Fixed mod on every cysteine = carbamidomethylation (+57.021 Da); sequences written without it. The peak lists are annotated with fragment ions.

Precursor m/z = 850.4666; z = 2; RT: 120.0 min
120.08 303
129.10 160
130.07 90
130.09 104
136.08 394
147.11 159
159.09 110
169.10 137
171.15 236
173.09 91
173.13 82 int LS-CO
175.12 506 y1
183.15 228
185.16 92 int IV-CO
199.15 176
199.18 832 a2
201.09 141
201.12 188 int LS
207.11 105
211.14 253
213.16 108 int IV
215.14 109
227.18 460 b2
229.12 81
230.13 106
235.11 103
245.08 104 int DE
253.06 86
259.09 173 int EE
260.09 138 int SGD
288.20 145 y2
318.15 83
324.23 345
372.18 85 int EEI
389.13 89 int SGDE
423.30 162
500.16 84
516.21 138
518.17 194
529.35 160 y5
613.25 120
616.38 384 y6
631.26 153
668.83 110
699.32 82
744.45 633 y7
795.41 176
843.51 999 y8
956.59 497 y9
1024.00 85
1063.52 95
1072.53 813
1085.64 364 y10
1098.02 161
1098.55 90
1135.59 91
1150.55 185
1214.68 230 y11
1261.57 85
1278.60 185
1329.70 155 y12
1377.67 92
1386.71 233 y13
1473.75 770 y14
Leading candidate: LLSGDEEIVQSGAIIR
How sure: confident, 99%
Mods: none
Molecular formula: C73H126N20O26
Error: +2.0 ppm
Protein: Glutathione S-transferase P (gst-1, P10299)
Neutral mass: 1698.919 Da

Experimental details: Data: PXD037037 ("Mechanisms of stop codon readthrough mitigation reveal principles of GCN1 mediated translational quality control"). Species listed for the study: Caenorhabditis elegans and Homo sapiens. enzyme=trypsin. Fragment spectra were generated by HCD and measured on Q Exactive HF.